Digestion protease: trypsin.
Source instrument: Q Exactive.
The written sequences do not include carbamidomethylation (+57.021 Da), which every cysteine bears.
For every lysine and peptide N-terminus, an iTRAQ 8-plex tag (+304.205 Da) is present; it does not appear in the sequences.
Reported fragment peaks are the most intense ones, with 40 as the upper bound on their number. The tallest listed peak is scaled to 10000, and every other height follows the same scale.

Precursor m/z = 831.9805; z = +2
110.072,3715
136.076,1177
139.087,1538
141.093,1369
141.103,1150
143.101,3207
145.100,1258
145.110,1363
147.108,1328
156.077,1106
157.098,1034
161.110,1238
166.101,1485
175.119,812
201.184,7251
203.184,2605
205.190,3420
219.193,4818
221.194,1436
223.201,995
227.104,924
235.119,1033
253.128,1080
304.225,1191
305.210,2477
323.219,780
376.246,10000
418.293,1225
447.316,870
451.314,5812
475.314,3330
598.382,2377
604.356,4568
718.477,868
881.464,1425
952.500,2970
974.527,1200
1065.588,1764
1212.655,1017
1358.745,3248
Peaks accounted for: 451.314: y(1) +K, 598.382: y(2) +F, 376.246: b(1) +A, 475.314: b(2) +V, 604.356: b(3) +E, 881.464: b(5) +YN, 952.500: b(6) +A, 1065.588: b(7) +L, 1212.655: b(8) +F, 447.316: a(2), 136.076: immonium Y, 305.210: intact tag
Best hit: AVEYNALFK
Conf.: fairly confident, 90%
Modifications: only the fixed ones
Precursor mass error: -8.3 ppm
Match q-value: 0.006
Observed mass: 1661.946 Da
Stretches of unproven order: Y4-N5